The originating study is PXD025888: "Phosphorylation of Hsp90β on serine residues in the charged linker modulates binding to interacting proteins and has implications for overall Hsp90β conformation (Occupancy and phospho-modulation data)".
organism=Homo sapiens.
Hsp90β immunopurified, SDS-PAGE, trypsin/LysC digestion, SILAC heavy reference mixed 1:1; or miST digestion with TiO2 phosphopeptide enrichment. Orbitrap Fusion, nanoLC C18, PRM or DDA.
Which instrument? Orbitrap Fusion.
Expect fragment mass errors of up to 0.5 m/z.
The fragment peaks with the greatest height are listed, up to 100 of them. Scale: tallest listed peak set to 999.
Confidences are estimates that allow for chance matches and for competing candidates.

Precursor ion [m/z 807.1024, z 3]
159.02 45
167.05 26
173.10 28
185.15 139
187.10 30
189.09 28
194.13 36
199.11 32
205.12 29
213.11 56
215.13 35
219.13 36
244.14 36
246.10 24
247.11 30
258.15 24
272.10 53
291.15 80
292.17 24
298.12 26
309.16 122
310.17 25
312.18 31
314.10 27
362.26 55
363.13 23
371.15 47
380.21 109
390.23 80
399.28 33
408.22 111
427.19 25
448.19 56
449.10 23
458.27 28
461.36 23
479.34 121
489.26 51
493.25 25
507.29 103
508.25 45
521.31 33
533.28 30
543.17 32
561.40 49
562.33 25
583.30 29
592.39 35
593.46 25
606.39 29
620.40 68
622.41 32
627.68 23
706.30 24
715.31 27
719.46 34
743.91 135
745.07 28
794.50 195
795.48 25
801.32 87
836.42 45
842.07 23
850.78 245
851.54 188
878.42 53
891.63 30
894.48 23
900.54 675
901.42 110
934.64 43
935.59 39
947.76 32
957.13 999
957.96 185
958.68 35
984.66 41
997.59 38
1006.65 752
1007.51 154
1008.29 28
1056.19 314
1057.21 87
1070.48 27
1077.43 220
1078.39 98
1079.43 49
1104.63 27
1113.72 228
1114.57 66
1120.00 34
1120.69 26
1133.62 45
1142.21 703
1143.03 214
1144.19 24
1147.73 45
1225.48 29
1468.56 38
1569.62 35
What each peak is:
y1 +R[Label:13C(6)15N(4)]	185.15
y7	836.42
y10 +PGS	1077.43
y11^2 +R[Label:13C(6)15N(4)]	622.41
y12^2 +W	715.31
y13^2 +G	743.91
y14^2 +T	794.50
y15^2 +L	850.78
y16^2 +V	900.54
y17^2 +I	957.13
y18^2 +V	1006.65
y19^2 +V	1056.19
y20^2 +D	1113.72
y21^2 +G	1142.21
b2 +K[Label:13C(6)15N(2)]G	194.13
b3 +D	309.16
b4 +V	408.22
b5 +V	507.29
b6 +I	620.40
b7 +V	719.46
b17^2	894.48
y2-H2O	298.12
y3-H2O	399.28
b3-H2O	291.15
b5-H2O	489.26
a4	380.21
a5	479.34
a6	592.39
b4-H2O or y6^2	390.23
prec-H2O^3	801.32
Imm-W	159.02
b5 M+1	508.25
y10 M+1	1078.39
Match: K[Label:13C(6)15N(2)]GDVVIVLTGWR[Label:13C(6)15N(4)]PGSGFTNTMR[Label:13C(6)15N(4)]
Assignment confidence: high
Next best: nothing close
Calculated monoisotopic mass: 2418.2836 Da | Error: +0.7 ppm | Explained intensity: 67% | Backbone bonds with an ion: 15 of 21 | From protein: Pyruvate kinase PKM (PKM, P14618) | Precursor neutral mass: 2418.285 Da | Stretches of unproven order: P13-S15, G16-F17, T18-M21